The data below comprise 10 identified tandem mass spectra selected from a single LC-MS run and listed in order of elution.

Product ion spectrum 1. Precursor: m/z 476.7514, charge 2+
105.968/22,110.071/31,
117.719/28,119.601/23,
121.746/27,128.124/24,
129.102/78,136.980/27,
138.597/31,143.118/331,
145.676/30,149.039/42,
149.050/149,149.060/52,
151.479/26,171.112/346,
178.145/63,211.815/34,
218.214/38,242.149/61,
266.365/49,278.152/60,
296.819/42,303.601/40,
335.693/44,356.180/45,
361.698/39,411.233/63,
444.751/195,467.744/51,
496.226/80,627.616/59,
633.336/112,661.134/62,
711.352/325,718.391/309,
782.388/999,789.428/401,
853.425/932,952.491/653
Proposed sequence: VAASKAM[+15.9949]KM (confidence 99%)
Modifications: oxidation on M7; Molecular formula: C39H73N11O12S2; Explained intensity: 80%; Backbone bonds with an ion: 5 of 8
Ion assignments: y2 278.152, y4 496.226, y6 711.352, y6 2+ 356.180, y7 782.388, y8 853.425, b2 171.112, b3 242.149, y7-CH4SO 718.391, y8-CH4SO 789.428, a2 143.118, parent-CH4SO 2+ 444.751, parent-H2O 2+ 467.744, parent 952.491

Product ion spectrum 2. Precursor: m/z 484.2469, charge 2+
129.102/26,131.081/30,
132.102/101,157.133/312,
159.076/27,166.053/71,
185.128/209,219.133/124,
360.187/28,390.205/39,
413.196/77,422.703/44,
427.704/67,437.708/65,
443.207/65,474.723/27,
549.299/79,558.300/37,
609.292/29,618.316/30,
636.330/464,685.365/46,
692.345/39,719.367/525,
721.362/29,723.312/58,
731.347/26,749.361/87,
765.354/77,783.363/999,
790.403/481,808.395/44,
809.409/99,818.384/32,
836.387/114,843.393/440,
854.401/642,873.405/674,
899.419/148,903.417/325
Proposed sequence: LAM[+15.9949]SRSSSL (confidence 99%)
Modifications: oxidation on M3; Molecular formula: C38H70N12O15S; Explained intensity: 66%; Backbone bonds with an ion: 6 of 8; Protein: Fanconi anemia group C protein (FANCC, Q00597); Position in protein: 454-462
Ion assignments: y1 132.102, y2 219.133, y5 549.299, y6 636.330, y7 783.363, y8 854.401, y8 2+ 427.704, b2 185.128, b7 749.361, b8 836.387, y6-H2O 618.316, y7-CH4SO 719.367, y7-H2O 765.354, y8-CH4SO 790.403, b7-CH4SO 685.365, b7-H2O 731.347, b8-H2O 818.384, a2 157.133, a7 721.362, a8 808.395

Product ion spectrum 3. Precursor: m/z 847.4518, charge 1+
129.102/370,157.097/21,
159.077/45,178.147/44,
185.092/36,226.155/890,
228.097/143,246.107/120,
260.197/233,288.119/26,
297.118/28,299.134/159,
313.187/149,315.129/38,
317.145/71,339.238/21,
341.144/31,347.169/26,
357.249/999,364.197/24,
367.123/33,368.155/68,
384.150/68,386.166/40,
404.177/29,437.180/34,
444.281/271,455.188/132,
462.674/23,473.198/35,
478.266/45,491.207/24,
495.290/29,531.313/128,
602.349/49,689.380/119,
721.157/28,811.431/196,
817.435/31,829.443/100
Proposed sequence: SASASSPKL (confidence 99%)
Modifications: none; Molecular formula: C35H62N10O14; Explained intensity: 71%; Backbone bonds with an ion: 6 of 8; Protein: Chromobox protein homolog 6 (CBX6, O95503); Position in protein: 102-110
Ion assignments: y2 260.197, y3 357.249, y4 444.281, y5 531.313, y6 602.349, y7 689.380, b2 159.077, b3 246.107, b4 317.145, b5 404.177, b6 491.207, y3-H2O 339.238, b4-H2O 299.134, b5-H2O 386.166, b6-H2O 473.198, parent-H2O 829.443, internal SP-CO 157.097, internal SP 185.092, internal PK 226.155, internal SPK 313.187

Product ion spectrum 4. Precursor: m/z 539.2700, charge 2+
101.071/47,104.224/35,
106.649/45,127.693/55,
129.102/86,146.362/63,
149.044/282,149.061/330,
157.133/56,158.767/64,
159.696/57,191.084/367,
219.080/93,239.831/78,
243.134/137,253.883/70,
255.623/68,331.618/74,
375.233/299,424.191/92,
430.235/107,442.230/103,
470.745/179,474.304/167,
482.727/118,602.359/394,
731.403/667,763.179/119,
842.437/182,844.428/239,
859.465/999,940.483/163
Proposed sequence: M[+15.9949]AQEQVRSL (confidence 99%)
Modifications: oxidation on M1; Molecular formula: C43H76N14O16S; Explained intensity: 57%; Backbone bonds with an ion: 5 of 8; Protein: PHD finger protein 3 (PHF3, Q92576); Position in protein: 133-141
Ion assignments: y3 375.233, y4 474.304, y5 602.359, y6 731.403, y7 859.465, y7 2+ 430.235, b2 219.080, y7-NH3 842.437, a2 191.084, immonium Q 101.071

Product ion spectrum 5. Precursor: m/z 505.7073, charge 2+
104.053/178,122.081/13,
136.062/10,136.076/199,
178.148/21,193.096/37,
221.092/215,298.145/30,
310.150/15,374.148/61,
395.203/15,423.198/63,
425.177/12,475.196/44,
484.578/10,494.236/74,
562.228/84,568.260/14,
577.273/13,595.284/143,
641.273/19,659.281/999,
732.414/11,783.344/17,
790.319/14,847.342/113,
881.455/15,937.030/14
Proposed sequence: YGMPSTHAM[+15.9949] (confidence 99%)
Modifications: oxidation on M9; Molecular formula: C42H63N11O14S2; Explained intensity: 93%; Backbone bonds with an ion: 6 of 8; Protein: Sphingosine-1-phosphate phosphatase 2 (SGPP2, Q8IWX5); Position in protein: 160-168
Ion assignments: y3 374.148, y4 475.196, y5 562.228, y6 659.281, y7 790.319, y8 847.342, b2 221.092, y3-CH4SO 310.150, y6-CH4SO 595.284, y6-H2O 641.273, y8-CH4SO 783.344, a2 193.096, internal PSTH 423.198, internal PSTHA 494.236, immonium M 104.053, immonium Y 136.076

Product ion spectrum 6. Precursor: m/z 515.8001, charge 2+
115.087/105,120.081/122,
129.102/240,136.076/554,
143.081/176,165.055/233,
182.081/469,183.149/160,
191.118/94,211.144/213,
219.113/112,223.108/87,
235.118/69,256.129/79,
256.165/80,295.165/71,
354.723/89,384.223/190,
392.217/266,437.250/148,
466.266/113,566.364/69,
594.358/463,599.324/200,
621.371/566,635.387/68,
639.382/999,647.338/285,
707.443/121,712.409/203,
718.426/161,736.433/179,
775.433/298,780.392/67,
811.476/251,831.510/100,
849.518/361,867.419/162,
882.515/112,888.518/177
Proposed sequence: AAIKPGTPLY (confidence 99%)
Modifications: none; Molecular formula: C49H79N11O13; Explained intensity: 66%; Backbone bonds with an ion: 6 of 9; Protein: Large ribosomal subunit protein uL3m (MRPL3, P09001); Position in protein: 185-194
Ion assignments: y1 182.081, y2 295.165, y3 392.217, y6 647.338, y7 775.433, y8 888.518, b2 143.081, b3 256.165, b7 639.382, b8 736.433, b9 849.518, b7-H2O 621.371, b8-H2O 718.426, b9-H2O 831.510, a2 115.087, internal PL-CO 183.149, internal PL 211.144, internal PGT 256.129, internal KPGT 384.223, internal PGTPL 466.266, immonium Y 136.076

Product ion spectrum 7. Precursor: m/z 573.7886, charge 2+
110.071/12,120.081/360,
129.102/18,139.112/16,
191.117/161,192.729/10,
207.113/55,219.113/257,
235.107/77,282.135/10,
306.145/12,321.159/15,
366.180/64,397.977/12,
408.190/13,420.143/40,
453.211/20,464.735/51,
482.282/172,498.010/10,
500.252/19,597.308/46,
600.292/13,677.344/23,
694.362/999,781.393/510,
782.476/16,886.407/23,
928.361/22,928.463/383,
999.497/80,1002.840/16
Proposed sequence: FAFSPDGRHL (confidence 99%)
Modifications: none; Molecular formula: C53H75N15O14; Explained intensity: 93%; Backbone bonds with an ion: 6 of 9; Protein: Dystrophia myotonica WD repeat-containing protein (DMWD, Q09019); Position in protein: 290-299
Ion assignments: y4 482.282, y5 597.308, y6 694.362, y7 781.393, y8 928.463, y8 2+ 464.735, y9 999.497, y9 2+ 500.252, b2 219.113, b3 366.180, b4 453.211, a2 191.117, internal FS-CO 207.113, internal FS 235.107, internal AFS 306.145, immonium H 110.071, immonium F 120.081

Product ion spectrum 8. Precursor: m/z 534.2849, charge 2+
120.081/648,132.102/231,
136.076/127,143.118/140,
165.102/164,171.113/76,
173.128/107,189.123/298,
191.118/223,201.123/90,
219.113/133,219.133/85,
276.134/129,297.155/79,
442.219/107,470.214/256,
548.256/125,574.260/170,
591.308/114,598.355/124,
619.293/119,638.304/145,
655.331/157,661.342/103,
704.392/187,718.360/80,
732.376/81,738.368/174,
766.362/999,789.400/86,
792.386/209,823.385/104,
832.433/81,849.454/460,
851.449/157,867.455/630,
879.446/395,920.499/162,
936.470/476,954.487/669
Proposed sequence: FAGGHPAQLGL (confidence 99%)
Modifications: none; Molecular formula: C49H74N14O13; Explained intensity: 60%; Backbone bonds with an ion: 8 of 10; Protein: Transcription factor JunB (JUNB, P17275); Position in protein: 222-232
Ion assignments: y1 132.102, y2 189.123, y6 598.355, y9 849.454, y10 920.499, b2 219.113, b3 276.134, b5 470.214, b7 638.304, b8 766.362, b9 879.446, b10 936.470, y2-H2O 171.113, y9-NH3 832.433, a2 191.118, a5 442.219, a8 738.368, a9 851.449, internal PAQ 297.155, immonium F 120.081

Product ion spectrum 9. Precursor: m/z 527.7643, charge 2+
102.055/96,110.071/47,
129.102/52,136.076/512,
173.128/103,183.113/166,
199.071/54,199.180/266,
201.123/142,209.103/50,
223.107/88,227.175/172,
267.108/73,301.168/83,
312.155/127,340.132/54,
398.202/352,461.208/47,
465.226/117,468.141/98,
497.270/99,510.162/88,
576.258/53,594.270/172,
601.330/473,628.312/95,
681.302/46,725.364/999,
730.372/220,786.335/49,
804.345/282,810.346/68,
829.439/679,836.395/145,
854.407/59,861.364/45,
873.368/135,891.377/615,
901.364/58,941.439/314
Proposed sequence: LSEPMVHEL (confidence 99%)
Modifications: none; Molecular formula: C46H75N11O15S; Explained intensity: 41%; Backbone bonds with an ion: 6 of 8; Protein: RWD domain-containing protein 3 (RWDD3, Q9Y3V2); Position in protein: 95-103
Ion assignments: y3 398.202, y4 497.270, y5 628.312, y6 725.364, y7 854.407, y8 941.439, b2 201.123, y7-H2O 836.395, b2-H2O 183.113, b3-H2O 312.155, a2 173.128, internal PMVH 465.226, internal PMVHE 594.270, immonium E 102.055, immonium H 110.071

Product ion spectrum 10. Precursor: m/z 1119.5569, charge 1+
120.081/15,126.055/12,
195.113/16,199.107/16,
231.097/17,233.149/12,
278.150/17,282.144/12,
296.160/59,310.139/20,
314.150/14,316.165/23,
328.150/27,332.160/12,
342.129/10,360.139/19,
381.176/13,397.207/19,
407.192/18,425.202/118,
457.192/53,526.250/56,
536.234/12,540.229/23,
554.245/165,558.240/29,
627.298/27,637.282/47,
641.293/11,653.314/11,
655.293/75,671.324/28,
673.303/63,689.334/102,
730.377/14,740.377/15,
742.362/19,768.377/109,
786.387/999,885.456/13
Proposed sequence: FSVPPTEETL (confidence 90%)
Modifications: none; Molecular formula: C51H78N10O18; Explained intensity: 82%; Backbone bonds with an ion: 4 of 9; Protein: Small integral membrane protein 19 (SMIM19, Q96E16); Position in protein: 54-63
Ion assignments: y2 233.149, y6 689.334, y7 786.387, y8 885.456, y6-H2O 671.324, y7-H2O 768.377, internal PP 195.113, internal PT 199.107, internal TE 231.097, internal PPT-H2O 278.150, internal PPT 296.160, internal PTE-H2O 310.139, internal PTE 328.150, internal TEE-H2O 342.129, internal TEE 360.139, internal PPTE 425.202, internal PTEE 457.192, internal PPTEE 554.245, internal PTEET 558.240, internal PPTEET 655.293, immonium F 120.081

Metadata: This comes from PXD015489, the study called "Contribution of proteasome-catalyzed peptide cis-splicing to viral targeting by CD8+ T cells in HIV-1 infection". The sample was obtained from Homo sapiens. The study asks whether proteasome-catalyzed peptide cis-splicing generates HLA class I-bound HIV-1 epitopes on infected cells. HLA-I peptides were immunoprecipitated from HIV-1-infected and uninfected human cell lines (C8166 T cells and CD4.221 single HLA allele transfectants) and sequenced de novo by LC-MS/MS to find spliced viral peptides. Recorded for this sample: strain: CD4.221 HLA-C*03:03 transfectant; material: B cell line cells; treatment: HIV-1 NL4-3 infection; extract: HLA class I-bound peptides (W6/32 immunoprecipitation). Prep note: protease digestion skipped. Mass spectrometer used: Orbitrap Fusion Lumos.